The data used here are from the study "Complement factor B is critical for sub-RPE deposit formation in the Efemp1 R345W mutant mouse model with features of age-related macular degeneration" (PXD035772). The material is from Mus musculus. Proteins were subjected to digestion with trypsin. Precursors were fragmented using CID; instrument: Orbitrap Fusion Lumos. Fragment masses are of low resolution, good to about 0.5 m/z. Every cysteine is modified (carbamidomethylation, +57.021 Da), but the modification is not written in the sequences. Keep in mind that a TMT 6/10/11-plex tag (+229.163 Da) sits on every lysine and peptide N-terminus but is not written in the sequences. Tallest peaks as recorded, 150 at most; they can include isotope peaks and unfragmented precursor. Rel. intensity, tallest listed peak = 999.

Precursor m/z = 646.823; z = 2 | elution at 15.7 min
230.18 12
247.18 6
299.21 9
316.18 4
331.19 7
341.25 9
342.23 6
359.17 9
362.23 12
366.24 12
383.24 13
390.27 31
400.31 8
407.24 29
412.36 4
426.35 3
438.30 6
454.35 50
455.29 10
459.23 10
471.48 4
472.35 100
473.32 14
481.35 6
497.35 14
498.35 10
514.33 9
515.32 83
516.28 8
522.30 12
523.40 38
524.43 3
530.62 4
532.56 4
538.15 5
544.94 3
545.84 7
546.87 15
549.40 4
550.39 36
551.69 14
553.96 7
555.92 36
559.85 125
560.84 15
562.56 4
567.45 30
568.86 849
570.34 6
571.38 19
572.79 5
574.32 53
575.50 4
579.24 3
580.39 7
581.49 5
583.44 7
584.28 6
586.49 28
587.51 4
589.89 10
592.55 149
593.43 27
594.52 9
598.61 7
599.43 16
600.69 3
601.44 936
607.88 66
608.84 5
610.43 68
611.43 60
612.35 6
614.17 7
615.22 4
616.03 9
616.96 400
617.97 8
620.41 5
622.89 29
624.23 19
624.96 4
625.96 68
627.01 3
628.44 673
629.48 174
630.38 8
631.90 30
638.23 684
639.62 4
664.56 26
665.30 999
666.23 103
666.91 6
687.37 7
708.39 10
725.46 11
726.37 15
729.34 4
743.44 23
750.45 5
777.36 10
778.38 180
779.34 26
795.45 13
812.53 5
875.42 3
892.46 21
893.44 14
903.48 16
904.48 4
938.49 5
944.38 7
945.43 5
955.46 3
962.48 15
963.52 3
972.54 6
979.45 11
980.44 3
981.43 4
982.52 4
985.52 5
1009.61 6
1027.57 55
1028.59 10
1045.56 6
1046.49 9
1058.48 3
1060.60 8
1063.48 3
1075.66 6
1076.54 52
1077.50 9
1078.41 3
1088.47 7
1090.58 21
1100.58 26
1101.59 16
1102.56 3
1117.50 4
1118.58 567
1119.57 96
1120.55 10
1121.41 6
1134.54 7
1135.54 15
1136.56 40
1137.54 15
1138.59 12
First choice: CCDIPSRR [99%]
Molecular formula: C48[13C]4H90N17[15N]O16S2; Calculated mass: 1291.6328 Da; Share of listed intensity explained: 49%; Bond coverage: 5 of 7; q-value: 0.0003; Taxon: Mus musculus; Precursor neutral mass: 1291.631 Da
Explained peaks: 390.27 = b1; 515.32 = y4; 516.28 = y4 M+1; 550.39 = b2; 559.85 = b7++; 610.43 = y5-H2O; 628.44 = y5; 629.48 = y5 M+1; 638.23 = prec-H2O++; 665.30 = b3; 666.23 = b3 M+1; 743.44 = y6; 778.38 = b4; 779.34 = b4 M+1; 1090.58 = a7; 1100.58 = b7-H2O; 1118.58 = b7; 1119.57 = b7 M+1